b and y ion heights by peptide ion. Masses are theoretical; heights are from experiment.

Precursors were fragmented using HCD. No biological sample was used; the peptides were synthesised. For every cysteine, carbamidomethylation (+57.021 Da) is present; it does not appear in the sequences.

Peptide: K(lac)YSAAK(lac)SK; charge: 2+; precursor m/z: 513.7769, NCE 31
663.367,999 (y6+)
826.430,330 (y7+)
505.298,215 (y4+)
147.113,188 (y1+)
434.261,184 (y3+)
364.187,183 (b2+)
234.145,175 (y2+)
576.335,175 (y5+)
451.219,126 (b3+)
793.409,25 (b6+)
397.208,23 (b6++)
593.293,23 (b5+)
297.150,17 (b5++)
522.256,6 (b4+)
880.441,3 (b7+)

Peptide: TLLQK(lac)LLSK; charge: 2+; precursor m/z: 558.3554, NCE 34
901.572,999 (y7+)
215.139,907 (b2+)
788.488,522 (y6+)
660.429,515 (y5+)
234.145,368 (y2+)
147.113,254 (y1+)
347.229,246 (y3+)
460.313,233 (y4+)
328.223,104 (b3+)
451.289,101 (y7++)
1014.656,36 (y8+)
656.398,31 (b5+)
394.747,28 (y6++)

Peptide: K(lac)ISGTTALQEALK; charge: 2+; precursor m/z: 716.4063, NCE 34
1118.605,999 (y11+)
314.207,203 (b2+)
1031.573,162 (y10+)
401.239,140 (b3+)
873.504,123 (y8+)
701.419,99 (y6+)
1231.689,97 (y12+)
588.335,95 (y5+)
147.113,88 (y1+)
772.456,86 (y7+)
1101.579,63 (b10+)
460.277,62 (y4+)
331.234,62 (y3+)
974.552,49 (y9+)
660.356,47 (b6+)
260.197,40 (y2+)
422.742,16 (b8++)

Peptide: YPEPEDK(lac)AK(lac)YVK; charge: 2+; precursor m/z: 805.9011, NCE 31
1221.636,999 (y9+)
147.113,888 (y1+)
611.322,876 (y9++)
261.123,870 (b2+)
390.166,822 (b3+)
724.369,325 (y11++)
409.245,300 (y3+)
680.398,243 (y5+)
1350.679,219 (y10+)
246.181,202 (y2+)
683.314,178 (b10++)
609.361,162 (y4+)
880.514,156 (y6+)
995.541,110 (y7+)
1447.731,89 (y11+)
1002.441,88 (b8+)
1202.558,78 (b9+)
1365.621,39 (b10+)
731.288,34 (b6+)

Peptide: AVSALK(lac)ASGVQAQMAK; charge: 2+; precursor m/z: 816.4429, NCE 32
990.504,999 (y10+)
919.467,727 (y9+)
1190.620,491 (y11+)
548.286,377 (y5+)
832.435,335 (y8+)
329.182,302 (b4+)
442.266,264 (b5+)
171.113,247 (b2+)
676.345,246 (y6+)
349.190,161 (y3+)
147.113,129 (y1+)
642.382,125 (b6+)
258.145,124 (b3+)
1461.773,124 (y14+)
1303.704,116 (y12+)
218.150,90 (y2+)
477.249,88 (y4+)
775.413,75 (y7+)
780.924,52 (y15++)
595.814,37 (y11++)
1374.741,33 (y13+)
731.390,20 (y14++)
1084.600,12 (b11+)
800.451,12 (b8+)
713.419,10 (b7+)
1283.695,6 (b13+)